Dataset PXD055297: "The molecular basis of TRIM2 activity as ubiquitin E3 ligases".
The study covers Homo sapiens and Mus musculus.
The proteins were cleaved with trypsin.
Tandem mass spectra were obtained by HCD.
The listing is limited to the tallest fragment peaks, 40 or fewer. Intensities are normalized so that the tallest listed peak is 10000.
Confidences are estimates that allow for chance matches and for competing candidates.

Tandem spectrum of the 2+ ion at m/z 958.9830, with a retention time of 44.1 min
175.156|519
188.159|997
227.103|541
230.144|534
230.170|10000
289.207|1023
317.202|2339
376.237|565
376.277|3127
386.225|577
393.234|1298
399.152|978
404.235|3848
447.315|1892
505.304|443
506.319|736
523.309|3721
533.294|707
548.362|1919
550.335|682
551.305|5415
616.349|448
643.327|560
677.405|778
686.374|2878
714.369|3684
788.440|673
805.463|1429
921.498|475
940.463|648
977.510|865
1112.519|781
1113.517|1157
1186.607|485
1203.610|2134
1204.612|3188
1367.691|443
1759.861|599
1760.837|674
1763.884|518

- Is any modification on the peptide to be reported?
  Yes, the peptide bears a TMT 6/10/11-plex tag on the N-terminus and a TMT 6/10/11-plex tag on K13.

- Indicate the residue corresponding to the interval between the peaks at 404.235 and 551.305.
  The interval measures 147.070 and matches phenylalanine (F), residue mass 147.068.

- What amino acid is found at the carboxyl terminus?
  Lysine, K.

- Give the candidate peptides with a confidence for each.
  #1 [TMT6plex]-SSFYPEGDQETAK[TMT6plex]: 99%

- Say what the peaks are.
  376.277 y1 +K[TMT6plex]; 447.315 y2 +A; 548.362 y3 +T; 677.405 y4 +E; 805.463 y5 +Q; 977.510 y7 +GD; 1203.610 y9 +PE; 317.202 b1 +[TMT6plex]-S; 404.235 b2 +S; 551.305 b3 +F; 714.369 b4 +Y; 940.463 b6 +PE; 1112.519 b8 +GD; 788.440 y5-NH3; 386.225 b2-H2O; 533.294 b3-H2O; 289.207 a1; 376.237 a2; 523.309 a3; 686.374 a4; 227.103 int(PE); 399.152 int(PEGD); 230.170 whole tag

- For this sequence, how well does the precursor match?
  Calc. m/z 958.9857, error -2.9 ppm.

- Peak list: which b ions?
  b1, b2, b3, b4, b6 and b8.